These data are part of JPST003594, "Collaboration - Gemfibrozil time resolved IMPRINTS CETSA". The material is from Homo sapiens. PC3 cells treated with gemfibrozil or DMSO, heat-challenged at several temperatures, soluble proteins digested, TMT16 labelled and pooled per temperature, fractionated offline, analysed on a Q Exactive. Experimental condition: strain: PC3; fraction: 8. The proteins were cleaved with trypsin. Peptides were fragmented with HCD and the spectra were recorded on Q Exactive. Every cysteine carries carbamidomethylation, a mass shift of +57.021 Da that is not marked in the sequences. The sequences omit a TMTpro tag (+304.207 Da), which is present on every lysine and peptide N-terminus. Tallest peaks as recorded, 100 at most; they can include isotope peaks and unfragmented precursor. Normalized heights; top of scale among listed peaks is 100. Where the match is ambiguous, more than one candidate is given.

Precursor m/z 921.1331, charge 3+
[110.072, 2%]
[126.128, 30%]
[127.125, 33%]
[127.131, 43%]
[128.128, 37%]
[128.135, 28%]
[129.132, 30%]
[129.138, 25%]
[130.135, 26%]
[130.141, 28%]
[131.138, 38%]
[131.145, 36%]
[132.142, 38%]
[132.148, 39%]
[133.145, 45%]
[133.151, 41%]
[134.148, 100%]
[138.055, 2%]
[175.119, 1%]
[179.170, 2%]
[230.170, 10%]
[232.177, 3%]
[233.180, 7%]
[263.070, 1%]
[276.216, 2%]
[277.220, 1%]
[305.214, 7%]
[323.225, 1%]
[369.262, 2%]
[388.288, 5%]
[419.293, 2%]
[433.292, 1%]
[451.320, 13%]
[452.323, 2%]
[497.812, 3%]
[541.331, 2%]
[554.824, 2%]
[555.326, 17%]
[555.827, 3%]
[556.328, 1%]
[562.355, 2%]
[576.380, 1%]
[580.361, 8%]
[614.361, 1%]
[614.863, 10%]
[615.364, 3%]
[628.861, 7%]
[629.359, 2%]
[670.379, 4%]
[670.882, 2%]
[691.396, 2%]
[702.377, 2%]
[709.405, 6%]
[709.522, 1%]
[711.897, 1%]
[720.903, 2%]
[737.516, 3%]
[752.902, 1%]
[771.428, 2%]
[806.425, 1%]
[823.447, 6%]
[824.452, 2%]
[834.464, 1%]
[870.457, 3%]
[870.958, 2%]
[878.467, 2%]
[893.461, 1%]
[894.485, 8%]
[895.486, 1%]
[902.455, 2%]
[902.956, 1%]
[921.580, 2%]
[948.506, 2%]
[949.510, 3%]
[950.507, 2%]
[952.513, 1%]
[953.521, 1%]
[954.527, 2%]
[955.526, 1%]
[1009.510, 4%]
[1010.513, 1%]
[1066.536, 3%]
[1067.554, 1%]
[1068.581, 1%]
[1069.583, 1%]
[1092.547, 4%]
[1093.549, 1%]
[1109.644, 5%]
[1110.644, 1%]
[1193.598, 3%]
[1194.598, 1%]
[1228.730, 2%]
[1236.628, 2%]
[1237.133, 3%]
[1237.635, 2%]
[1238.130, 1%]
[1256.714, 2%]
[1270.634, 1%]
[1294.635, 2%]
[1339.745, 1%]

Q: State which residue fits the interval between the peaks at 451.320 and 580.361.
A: It works out to 129.041, which fits glutamate (E) (residue mass 129.043).

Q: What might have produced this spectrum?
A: KQEDFM(ox)TTM(ox)DANEEK (99%)

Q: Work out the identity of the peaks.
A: 126.128 tag reporter | 127.125 tag reporter | 127.131 tag reporter | 128.128 tag reporter | 128.135 tag reporter | 129.132 tag reporter | 129.138 tag reporter | 130.135 tag reporter | 130.141 tag reporter | 131.138 tag reporter | 131.145 tag reporter | 132.142 tag reporter | 132.148 tag reporter | 133.145 tag reporter | 133.151 tag reporter | 134.148 tag reporter | 263.070 int. M(ox)D | 305.214 intact tag | 369.262 b1(2+) | 433.292 b2(2+) | 451.320 y1 | 452.323 y1+i | 497.812 b3(2+) | 555.326 b4(2+) | 555.827 b4(2+)+i | 556.328 b4(2+)+2i | 562.355 y2-H2O | 580.361 y2 | 628.861 b5(2+) | 629.359 b5(2+)+i | 691.396 y3-H2O | 702.377 b6(2+) | 709.405 y3 | 709.522 a1 | 737.516 b1 | 752.902 b7(2+) | 806.425 y4-NH3 | 823.447 y4 | 824.452 y4+i | 894.485 y5 | 895.486 y5+i | 1009.510 y6 | 1010.513 y6+i | 1092.547 y7-CH4SO | 1093.549 y7-CH4SO+i | 1109.644 b4 | 1110.644 b4+i | 1193.598 y8-CH4SO | 1194.598 y8-CH4SO+i | 1256.714 b5 | 1339.745 b6-CH4SO